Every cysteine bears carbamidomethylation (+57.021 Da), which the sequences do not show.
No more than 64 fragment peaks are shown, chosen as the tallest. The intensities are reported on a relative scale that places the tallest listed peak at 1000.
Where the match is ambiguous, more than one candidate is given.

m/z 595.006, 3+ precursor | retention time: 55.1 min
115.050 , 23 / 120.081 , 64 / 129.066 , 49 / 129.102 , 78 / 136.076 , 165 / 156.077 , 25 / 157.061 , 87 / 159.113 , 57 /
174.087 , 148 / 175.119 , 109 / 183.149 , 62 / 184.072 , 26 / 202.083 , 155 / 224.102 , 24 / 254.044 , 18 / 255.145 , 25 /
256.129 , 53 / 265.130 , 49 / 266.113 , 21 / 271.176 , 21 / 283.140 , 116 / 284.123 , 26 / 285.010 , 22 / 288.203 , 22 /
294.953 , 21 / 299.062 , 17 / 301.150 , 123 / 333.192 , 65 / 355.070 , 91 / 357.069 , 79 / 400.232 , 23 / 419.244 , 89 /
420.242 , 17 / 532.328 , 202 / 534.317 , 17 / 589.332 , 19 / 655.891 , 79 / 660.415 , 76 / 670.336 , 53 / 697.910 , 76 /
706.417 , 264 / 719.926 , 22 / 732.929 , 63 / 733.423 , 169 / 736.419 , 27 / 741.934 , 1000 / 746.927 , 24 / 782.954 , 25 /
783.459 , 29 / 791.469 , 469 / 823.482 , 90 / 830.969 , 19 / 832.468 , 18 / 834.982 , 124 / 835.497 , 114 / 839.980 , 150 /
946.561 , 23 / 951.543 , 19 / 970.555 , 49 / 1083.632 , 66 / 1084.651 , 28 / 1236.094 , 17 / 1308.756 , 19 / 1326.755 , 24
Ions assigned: {"y1": 175.12, "y2": 288.20, "y3": 419.24, "y4": 532.33, "y6": 823.48, "y7": 970.56, "y8": 1083.63, "y10++": 655.89, "y11++": 706.42, "y12++": 741.93, "y13++": 791.47, "y14++": 834.98, "b2": 202.08, "b3": 301.15, "y2-NH3": 271.18, "y11-NH3++": 697.91, "y12-H2O++": 732.93, "y12-NH3++": 733.42, "y13-NH3++": 782.95, "b2-H2O": 184.07, "b3-H2O": 283.14, "b3-NH3": 284.12, "a2": 174.09, "p-NH3+++": 589.33, "internal ATAR": 400.23, "immonium F": 120.08, "immonium Y": 136.08, "y13-NH3++ M+1": 783.46}
Peptide matches: {"NSVATARIFYKLMLR": 0.99}
Modifications: none; Molecular formula: C81H135N23O20S; Calculated mass: 1781.9974 Da; Matched intensity: 71%; Bonds covered: 12 of 14; Source protein: Epoxide hydrolase 1 (EPHX1, P07099); Location: 200-214; Organism: Homo sapiens; Observed mass: 1781.996 Da; Order not shown by the fragments: A6-R7, Y10-K11

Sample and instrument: The sample was prepared from Homo sapiens. How were the ions fragmented? By HCD.